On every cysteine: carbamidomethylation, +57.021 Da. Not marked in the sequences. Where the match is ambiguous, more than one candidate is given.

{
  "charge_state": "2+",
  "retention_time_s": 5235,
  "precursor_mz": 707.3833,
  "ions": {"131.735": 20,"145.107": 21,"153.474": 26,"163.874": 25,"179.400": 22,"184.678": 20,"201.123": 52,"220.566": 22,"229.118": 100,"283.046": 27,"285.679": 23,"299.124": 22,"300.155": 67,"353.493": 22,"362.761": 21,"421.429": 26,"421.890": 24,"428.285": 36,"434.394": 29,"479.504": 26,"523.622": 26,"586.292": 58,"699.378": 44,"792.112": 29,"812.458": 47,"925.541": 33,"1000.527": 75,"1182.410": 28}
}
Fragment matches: {"201.123": "a2+", "229.118": "b2+", "699.378": "b6+", "812.458": "b7+", "925.541": "b8+"}
Hits:
1) DLKVENILLNDQ | 0.60

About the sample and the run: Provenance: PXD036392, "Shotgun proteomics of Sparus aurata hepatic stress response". The sample comes from Sparus aurata. The sample: material: liver; trial: net handling; time: 45 days. Proteins were proteolysed with trypsin. These spectra were measured on Q Exactive.